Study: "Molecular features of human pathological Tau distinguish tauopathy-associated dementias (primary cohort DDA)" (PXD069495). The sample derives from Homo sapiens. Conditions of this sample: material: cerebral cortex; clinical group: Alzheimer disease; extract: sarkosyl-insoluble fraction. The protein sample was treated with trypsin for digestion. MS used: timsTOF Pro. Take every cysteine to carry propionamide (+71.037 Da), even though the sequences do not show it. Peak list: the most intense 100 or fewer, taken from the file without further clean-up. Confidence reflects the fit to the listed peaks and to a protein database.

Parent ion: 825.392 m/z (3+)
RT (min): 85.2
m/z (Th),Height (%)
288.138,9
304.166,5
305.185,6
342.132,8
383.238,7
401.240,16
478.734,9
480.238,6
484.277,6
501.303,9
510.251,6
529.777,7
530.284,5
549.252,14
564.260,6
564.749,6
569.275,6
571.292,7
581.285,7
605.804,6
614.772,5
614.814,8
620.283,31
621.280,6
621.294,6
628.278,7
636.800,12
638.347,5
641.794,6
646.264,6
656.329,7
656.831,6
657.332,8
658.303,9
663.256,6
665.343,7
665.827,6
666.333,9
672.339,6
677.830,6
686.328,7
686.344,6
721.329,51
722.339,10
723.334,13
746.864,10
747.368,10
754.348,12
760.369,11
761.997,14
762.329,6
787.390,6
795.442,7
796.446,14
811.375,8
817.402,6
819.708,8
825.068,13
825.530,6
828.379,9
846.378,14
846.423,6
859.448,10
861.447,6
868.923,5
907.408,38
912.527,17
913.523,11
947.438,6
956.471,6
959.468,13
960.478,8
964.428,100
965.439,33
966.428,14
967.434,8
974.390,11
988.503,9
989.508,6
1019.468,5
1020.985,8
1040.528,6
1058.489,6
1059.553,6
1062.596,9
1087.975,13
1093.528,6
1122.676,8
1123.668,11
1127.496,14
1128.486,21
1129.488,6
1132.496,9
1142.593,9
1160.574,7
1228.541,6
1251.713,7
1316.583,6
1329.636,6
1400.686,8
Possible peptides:
1) LVTSPCCIVTSTYGWTANMER [99%]
PTMs: only the fixed ones | Molecular formula: C106H168N28O34S3 | Calculated monoisotopic mass: 2473.1440 Da | Bond coverage: 12 of 20 | Taxon: Homo sapiens
Peak identities: y8 (964.428); y6 (721.329); y7 (907.408); y8 M+1 (965.439); y5 (620.283); b4 (401.240); y9 (1127.496); y4 (549.252); b7 (846.378); b8 (959.468); y6 M+1 (722.339); int PCCIV (658.303); b7-H2O (828.379); precursor-NH3(3+) (819.708); b8 M+1 (960.478); b9-H2O (1040.528); b6 (672.339); y10 (1228.541); y9(2+) (564.260); b12-H2O (1329.636); y10(2+) (614.772); y2 (304.166)